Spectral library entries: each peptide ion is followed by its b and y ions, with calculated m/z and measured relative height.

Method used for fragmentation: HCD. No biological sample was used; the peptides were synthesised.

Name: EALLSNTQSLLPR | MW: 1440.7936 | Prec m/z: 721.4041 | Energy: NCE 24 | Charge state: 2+
M/Z	Int.	annotation
175.119	0.031	y1
201.087	0.273	b2
272.172	0.696	y2
314.171	0.526	b3
385.256	0.313	y3
407.743	0.005	y7++
427.255	0.142	b4
464.764	0.004	y8++
498.340	0.060	y4
508.280	0.019	y9++
514.287	0.053	b5
564.822	0.100	y10++
585.372	0.187	y5
621.364	0.134	y11++
628.330	0.018	b6
656.883	0.006	y12++
713.430	0.145	y6
729.378	0.026	b7
814.478	0.184	y7
857.436	0.020	b8
928.521	0.317	y8
944.468	0.027	b9
1015.553	1.000	y9
1057.552	0.058	b10
1128.637	0.354	y10
1170.636	0.075	b11
1241.721	0.036	y11
1267.689	0.004	b12

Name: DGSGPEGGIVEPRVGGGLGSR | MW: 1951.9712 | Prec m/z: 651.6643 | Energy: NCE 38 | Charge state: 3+
M/Z	Int.	annotation
173.056	0.094	b2
175.119	0.077	y1
260.088	0.026	b3
317.109	0.014	b4
319.172	0.010	y3
478.275	0.902	y10++
542.797	0.068	y11++
546.299	0.047	y6
592.331	0.240	y12++
603.321	0.060	y7
648.873	0.084	y13++
677.383	0.260	y14++
702.389	0.068	y8
705.894	1.000	y15++
770.416	0.452	y16++
818.942	0.324	y17++
847.453	0.201	y18++
890.969	0.029	y19++
955.543	0.029	y10

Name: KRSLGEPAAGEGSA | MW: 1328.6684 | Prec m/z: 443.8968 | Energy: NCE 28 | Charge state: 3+
M/Z	Int.	annotation
177.087	0.287	y2
234.108	0.080	y3
336.195	0.111	b6++
420.240	0.151	b8++
455.759	0.311	b9++
484.270	0.385	b10++
548.791	0.500	b11++
577.302	1.000	b12++
620.818	0.580	b13++
671.383	0.194	b6
839.473	0.062	b8
910.510	0.066	b9

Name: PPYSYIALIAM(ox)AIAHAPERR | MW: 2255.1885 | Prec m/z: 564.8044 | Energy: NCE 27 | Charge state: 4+
M/Z	Int.	annotation
166.114	0.014	y2++
175.119	0.020	y1
331.220	0.025	y2
358.176	0.027	b3
383.209	0.023	y6++
389.873	0.046	y10+++
413.552	0.189	y11+++
418.728	0.047	y7++
451.247	0.190	y12+++
475.270	0.148	y8++
488.942	0.068	y13+++
510.789	0.231	y9++
512.621	0.056	y14+++
584.306	0.420	y10++
608.271	0.114	b5
619.825	1.000	y11++
676.367	0.407	y12++
720.386	0.046	y19+++
721.356	0.140	b6
732.909	0.130	y13++
768.427	0.113	y14++
792.393	0.337	b7
905.477	0.439	b8
1018.561	0.065	b9

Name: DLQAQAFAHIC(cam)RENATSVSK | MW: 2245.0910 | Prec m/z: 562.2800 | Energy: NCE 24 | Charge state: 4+
M/Z	Int.	annotation
147.113	0.068	y1
229.118	0.194	b2
234.145	0.021	y2
357.177	0.098	b3
428.214	0.029	b4
491.581	0.034	y13+++
540.603	0.054	y14+++
556.273	0.062	b5
564.283	0.199	y15+++
606.969	0.188	y16+++
630.648	1.000	y17+++
632.819	0.028	y11++
673.334	0.554	y18+++
701.349	0.069	y12++
736.867	0.073	y13++
810.402	0.053	y14++
845.920	0.084	y15++
909.949	0.036	y16++

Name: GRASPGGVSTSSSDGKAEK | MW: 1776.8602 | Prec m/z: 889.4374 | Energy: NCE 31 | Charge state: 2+
M/Z	Int.	annotation
147.113	0.156	y1
214.130	0.122	b2
276.155	0.176	y2
285.167	0.072	b3
347.193	0.518	y3
372.199	0.274	b4
475.287	0.107	y4
526.273	0.081	b6
532.309	0.781	y5
583.295	0.064	b7
647.336	0.119	y6
682.363	0.251	b8
703.842	0.078	y15++
716.345	0.061	b16++
751.863	0.820	b17++
769.395	0.124	b9
816.385	0.857	b18++
821.400	0.080	y8
870.443	0.209	b10
908.432	0.093	y9
957.475	0.118	b11
1044.507	0.126	b12
1096.512	0.100	y11
1131.539	0.124	b13
1246.566	1.000	b14
1303.587	0.269	b15
1406.676	0.075	y15
1431.682	0.270	b16
1502.719	0.079	b17

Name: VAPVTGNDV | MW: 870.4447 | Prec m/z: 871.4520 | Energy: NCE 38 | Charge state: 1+
M/Z	Int.	annotation
118.086	0.033	y1
171.113	0.390	b2
233.113	0.345	y2
268.166	1.000	b3
347.156	0.246	y3
367.234	0.068	b4
404.178	0.103	y4
505.225	0.464	y5
525.303	0.022	b6
604.294	0.060	y6
701.346	0.469	y7
772.384	0.043	y8

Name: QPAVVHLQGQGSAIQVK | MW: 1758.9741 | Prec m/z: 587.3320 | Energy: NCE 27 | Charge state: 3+
M/Z	Int.	annotation
147.113	0.107	y1
226.119	0.369	b2
244.166	0.022	y4++
246.181	0.094	y2
297.156	0.236	b3
373.221	0.289	b7++
374.240	0.097	y3
396.224	0.168	b4
415.740	0.036	y8++
437.251	0.069	b8++
444.251	0.035	y9++
465.761	0.737	b9++
487.324	0.120	y4
495.293	0.047	b5
529.791	0.051	b10++
558.301	0.063	b11++
558.361	0.081	y5
564.822	0.113	y11++
632.352	0.043	b6
633.352	0.341	y12++
645.393	0.157	y6
682.886	0.871	y13++
693.878	0.080	b14++
702.414	0.602	y7
732.420	0.959	y14++
745.436	0.088	b7
767.939	1.000	y15++
816.465	0.640	y16++
830.473	0.078	y8
873.494	0.048	b8
887.495	0.370	y9
930.516	0.071	b9
1015.553	0.079	y10
1128.637	0.067	y11